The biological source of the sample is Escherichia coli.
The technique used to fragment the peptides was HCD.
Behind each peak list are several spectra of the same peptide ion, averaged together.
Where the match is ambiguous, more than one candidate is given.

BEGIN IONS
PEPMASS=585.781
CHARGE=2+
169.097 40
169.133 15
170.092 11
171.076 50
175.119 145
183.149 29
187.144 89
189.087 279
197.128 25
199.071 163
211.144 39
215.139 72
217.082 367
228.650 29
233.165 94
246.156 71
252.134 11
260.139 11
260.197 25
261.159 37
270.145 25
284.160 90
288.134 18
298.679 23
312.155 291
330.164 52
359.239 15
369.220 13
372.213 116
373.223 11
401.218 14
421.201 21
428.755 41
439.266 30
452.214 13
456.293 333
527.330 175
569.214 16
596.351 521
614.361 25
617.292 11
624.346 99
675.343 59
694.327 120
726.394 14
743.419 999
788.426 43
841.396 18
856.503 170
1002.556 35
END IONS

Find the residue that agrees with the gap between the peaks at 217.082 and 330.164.
The residue mass of leucine or isoleucine (L/I) is 113.084, which matches the gap of 113.082.

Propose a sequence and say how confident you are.
DTLFS[Phospho]APIAR
Estimated probability: 99%

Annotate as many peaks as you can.
y(7)-H3PO4	743.419
y(6)-H3PO4	596.351
b(2)	217.082
y(4)	456.293
b(3)-H2O	312.155
a(2)	189.087
y(5)	527.330
y(8)-H3PO4	856.503
b(2)-H2O	199.071
y(1)	175.119
y(6)	694.327
y(7)-H3PO4 2+	372.213
internal-LF-CO	233.165
internal-TL-CO	187.144
internal-TL	215.139
y(2)	246.156
b(3)	330.164
y(8)-H3PO4 2+	428.755
internal-AP	169.097
internal-PI	211.144
internal-LF	261.159
y(4)-NH3	439.266
internal-PI-CO	183.149
internal-TL-H2O	197.128
y(6)-H3PO4 2+	298.679
y(7) 2+	421.201
y(7)	841.396
y(3)	359.239
b(6)-H3PO4	617.292

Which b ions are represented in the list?
b2 and b3.